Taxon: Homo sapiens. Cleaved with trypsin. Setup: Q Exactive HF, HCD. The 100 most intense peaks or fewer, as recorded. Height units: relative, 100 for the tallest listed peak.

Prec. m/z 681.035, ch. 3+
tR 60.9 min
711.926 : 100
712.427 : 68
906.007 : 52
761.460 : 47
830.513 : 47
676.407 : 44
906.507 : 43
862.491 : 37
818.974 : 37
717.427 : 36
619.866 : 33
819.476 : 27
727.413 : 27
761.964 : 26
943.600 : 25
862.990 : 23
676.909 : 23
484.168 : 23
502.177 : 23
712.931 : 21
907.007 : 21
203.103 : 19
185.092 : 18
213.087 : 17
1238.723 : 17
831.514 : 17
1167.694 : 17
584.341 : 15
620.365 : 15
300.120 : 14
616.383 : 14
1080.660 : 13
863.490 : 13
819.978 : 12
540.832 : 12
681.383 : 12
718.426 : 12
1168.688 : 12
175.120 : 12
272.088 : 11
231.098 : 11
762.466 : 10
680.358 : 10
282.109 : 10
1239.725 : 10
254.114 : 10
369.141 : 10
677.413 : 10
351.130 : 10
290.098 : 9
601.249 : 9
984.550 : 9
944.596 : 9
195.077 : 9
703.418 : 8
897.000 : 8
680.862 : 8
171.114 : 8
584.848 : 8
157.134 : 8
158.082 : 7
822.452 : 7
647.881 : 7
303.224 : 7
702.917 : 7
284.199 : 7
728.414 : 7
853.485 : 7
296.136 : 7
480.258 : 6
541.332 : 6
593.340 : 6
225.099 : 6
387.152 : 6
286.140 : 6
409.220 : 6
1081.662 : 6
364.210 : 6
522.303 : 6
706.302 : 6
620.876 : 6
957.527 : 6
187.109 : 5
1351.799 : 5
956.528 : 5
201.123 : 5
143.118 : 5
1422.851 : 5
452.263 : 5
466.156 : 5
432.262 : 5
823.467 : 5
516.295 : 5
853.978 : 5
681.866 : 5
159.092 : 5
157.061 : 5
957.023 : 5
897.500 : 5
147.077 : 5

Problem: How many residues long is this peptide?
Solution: The peptide is 19 residues long.

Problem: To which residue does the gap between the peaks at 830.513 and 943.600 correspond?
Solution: The gap equals 113.087 and corresponds to leucine or isoleucine (L/I), which has a residue mass of 113.084.

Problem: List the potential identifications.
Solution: ETSSDVALASHILTALREK (99%)

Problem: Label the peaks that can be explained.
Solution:
143.118 → internal-VA-28
171.114 → internal-VA
203.103 → a(2)
213.087 → b(2)-18
225.099 → internal-SH
231.098 → b(2)
272.088 → internal-SSD-18
284.199 → internal-VAL
286.140 → internal-DVA
290.098 → internal-SSD
296.136 → internal-ASH
300.120 → b(3)-18
387.152 → b(4)-18
409.220 → internal-LASH
432.262 → y(3)
502.177 → b(5)-18
540.832 → y(9)^2+
541.332 → y(9)^2+ 13C
584.341 → y(10)^2+
584.848 → y(10)^2+ 13C
601.249 → b(6)-18
616.383 → y(5)
619.866 → y(11)^2+
620.365 → y(11)^2+ 13C
676.407 → y(12)^2+
676.909 → y(12)^2+ 13C
677.413 → y(12)^2+ 13C2
702.917 → y(13)-18^2+
703.418 → y(13)-17^2+
711.926 → y(13)^2+
712.427 → y(13)^2+ 13C
712.931 → y(13)^2+ 13C2
717.427 → y(6)
718.426 → y(6) 13C
761.460 → y(14)^2+
761.964 → y(14)^2+ 13C
762.466 → y(14)^2+ 13C2
818.974 → y(15)^2+
819.476 → y(15)^2+ 13C
819.978 → y(15)^2+ 13C2
830.513 → y(7)
831.514 → y(7) 13C
853.485 → y(16)-18^2+
862.491 → y(16)^2+
862.990 → y(16)^2+ 13C
863.490 → y(16)^2+ 13C2
897.000 → y(17)-18^2+
897.500 → y(17)-18^2+ 13C
906.007 → y(17)^2+
906.507 → y(17)^2+ 13C
907.007 → y(17)^2+ 13C2
943.600 → y(8)
944.596 → y(8) 13C
956.528 → y(18)^2+
957.023 → y(18)^2+ 13C
957.527 → y(18)^2+ 13C2
1080.660 → y(9)
1081.662 → y(9) 13C
1167.694 → y(10)
1168.688 → y(10) 13C
1238.723 → y(11)
1239.725 → y(11) 13C
1351.799 → y(12)
1422.851 → y(13)

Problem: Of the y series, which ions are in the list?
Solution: y3, y5, y6, y7, y8, y9, y10, y11, y12, y13, y14, y15, y16, y17 and y18.

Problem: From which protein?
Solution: DNA fragmentation factor subunit alpha (DFFA, O00273), residues 230 to 248.

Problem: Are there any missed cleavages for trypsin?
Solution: 1 skipped, after R17.

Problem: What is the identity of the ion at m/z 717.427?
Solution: m/z 717.427 represents y(6), namely the last 6 residues (TALREK), charge 1+.